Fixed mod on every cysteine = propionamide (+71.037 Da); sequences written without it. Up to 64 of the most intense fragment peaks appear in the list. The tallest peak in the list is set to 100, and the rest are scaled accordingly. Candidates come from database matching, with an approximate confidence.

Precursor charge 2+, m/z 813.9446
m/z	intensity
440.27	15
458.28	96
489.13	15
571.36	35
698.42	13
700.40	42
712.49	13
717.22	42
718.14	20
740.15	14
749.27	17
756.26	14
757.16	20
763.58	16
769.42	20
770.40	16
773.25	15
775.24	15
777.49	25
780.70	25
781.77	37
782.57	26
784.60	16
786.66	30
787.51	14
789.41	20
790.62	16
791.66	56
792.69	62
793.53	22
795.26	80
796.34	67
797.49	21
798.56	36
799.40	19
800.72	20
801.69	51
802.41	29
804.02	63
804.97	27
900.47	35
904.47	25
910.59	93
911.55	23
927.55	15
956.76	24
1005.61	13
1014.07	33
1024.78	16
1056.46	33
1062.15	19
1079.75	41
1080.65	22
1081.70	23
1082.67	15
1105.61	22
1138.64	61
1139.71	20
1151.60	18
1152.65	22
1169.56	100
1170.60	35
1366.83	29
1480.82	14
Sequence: IM(+15.99)DLGGNPIEIPTIK [0.99]
Molecular formula: C72H123N17O23S
Precursor mass error: +3.0 ppm
Bond coverage: 8 of 14
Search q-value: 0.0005
Neutral mass: 1625.875 Da
Order not shown by the fragments: I1-M2, D3-L4, G6-N7, P8-I9, P12-I14
Annotation: [(440.27, "y4-H2O"), (458.28, "y4"), (489.13, "b4"), (571.36, "y5"), (700.40, "y6"), (717.22, "b7"), (718.14, "b7 isotope"), (910.59, "y8"), (911.55, "y8 isotope"), (927.55, "b9"), (1056.46, "b10"), (1081.70, "y10"), (1082.67, "y10 isotope"), (1138.64, "y11"), (1139.71, "y11 isotope"), (1151.60, "b11-H2O"), (1169.56, "b11"), (1170.60, "b11 isotope"), (1366.83, "y13"), (1480.82, "b14")]

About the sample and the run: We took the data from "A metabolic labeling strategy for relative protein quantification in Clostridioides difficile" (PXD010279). The sample is from Clostridioides difficile 630. Sample details: strain: 630Δerm; material: cells; extract: cytosolic protein fraction; medium: brain heart infusion (BHI) complex medium; time: late exponential phase; internal standard: 15N-labelled cells grown on 15N-CDCM. Protein cleavage by trypsin. Instrument used: LTQ Orbitrap Velos. Fragmentation used: CID. The fragment scans are low resolution (about ±0.5 m/z).